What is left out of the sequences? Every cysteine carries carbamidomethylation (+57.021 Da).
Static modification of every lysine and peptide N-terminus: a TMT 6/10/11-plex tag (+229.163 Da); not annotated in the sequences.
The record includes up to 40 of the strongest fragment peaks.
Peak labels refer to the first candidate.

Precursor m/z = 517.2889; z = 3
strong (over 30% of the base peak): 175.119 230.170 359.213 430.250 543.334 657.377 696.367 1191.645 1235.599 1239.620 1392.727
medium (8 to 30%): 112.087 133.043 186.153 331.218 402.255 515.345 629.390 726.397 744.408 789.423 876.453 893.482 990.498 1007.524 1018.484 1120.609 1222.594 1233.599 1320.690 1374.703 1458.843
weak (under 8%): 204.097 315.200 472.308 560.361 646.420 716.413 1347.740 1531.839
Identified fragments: imm. R-NH3 (112.087); imm. C(cam) (133.043); y1 (175.119); intact tag (230.170); y3-NH3(2+) (315.200); a1 (331.218); b1 (359.213); a2 (402.255); b2 (430.250); NK internal (472.308); a3 (515.345); b3 (543.334); y3-NH3 (629.390); y3 (646.420); b4 (657.377); a5 (716.413); b5-H2O (726.397); b5 (744.408); y4-NH3 (789.423); y5-NH3 (876.453); y5 (893.482); y6-NH3 (990.498); y6 (1007.524); b7 (1018.484); y7 (1120.609); y8 (1191.645)
Best match: EALNSCNKR (99%)
Modifications: only the fixed ones | Chemical formula: C58[13C]8H114N18[15N]2O20S | Theoretical neutral mass: 1548.8448 Da | Error: +0.0 ppm | Bond coverage: 8 of 8 | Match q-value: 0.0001 | Protein match: Nucleolin (NCL, P19338) | Location: 538-546 | Protein's organism: Homo sapiens | Observed mass: 1548.845 Da

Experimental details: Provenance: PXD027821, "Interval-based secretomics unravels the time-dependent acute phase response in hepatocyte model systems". The sample analysed here came from Homo sapiens. Sample details: material: secretome (cell culture supernatant). The enzyme used for digestion was trypsin. Instrument for these spectra: Q Exactive.